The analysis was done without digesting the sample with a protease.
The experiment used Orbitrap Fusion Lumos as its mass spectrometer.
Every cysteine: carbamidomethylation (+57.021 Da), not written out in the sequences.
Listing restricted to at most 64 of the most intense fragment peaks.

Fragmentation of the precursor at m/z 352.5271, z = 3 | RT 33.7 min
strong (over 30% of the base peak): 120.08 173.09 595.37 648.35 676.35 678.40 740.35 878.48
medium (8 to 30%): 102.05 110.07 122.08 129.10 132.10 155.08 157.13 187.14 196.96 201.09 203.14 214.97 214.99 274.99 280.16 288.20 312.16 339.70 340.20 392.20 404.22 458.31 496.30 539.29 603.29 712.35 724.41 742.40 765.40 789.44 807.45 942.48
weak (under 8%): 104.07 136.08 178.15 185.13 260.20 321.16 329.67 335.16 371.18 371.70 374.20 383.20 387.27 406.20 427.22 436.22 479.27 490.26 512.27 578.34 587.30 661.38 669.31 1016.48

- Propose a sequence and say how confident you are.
  IAEM(ox)VRHAL
Posterior probability: 99%

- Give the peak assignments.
  132.10 (y1), 203.14 (y2), 340.20 (y3), 496.30 (y4), 595.37 (y5), 742.40 (y6), 371.70 (y6(2+)), 436.22 (y7(2+)), 942.48 (y8), 185.13 (b2), 427.22 (b7(2+)), 479.27 (y4-17), 578.34 (y5-17), 678.40 (y6-64), 339.70 (y6-64(2+)), 807.45 (y7-64), 404.22 (y7-64(2+)), 878.48 (y8-64), 789.44 (b7-64), 157.13 (a2), 102.05 (immonium E), 110.07 (immonium H)

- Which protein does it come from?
  V-type proton ATPase subunit F (ATP6V1F, Q16864, Homo sapiens), residues 70 to 78.

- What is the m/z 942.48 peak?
  m/z: 942.48 | Ion: y8 | Description: the last 8 residues (AEMVRHAL), charge 1+

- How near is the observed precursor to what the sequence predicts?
  Against the calculated m/z of 352.5271, the error is +0.1 ppm.

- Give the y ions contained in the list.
  y1, y2, y3, y4, y5, y6, y7 and y8.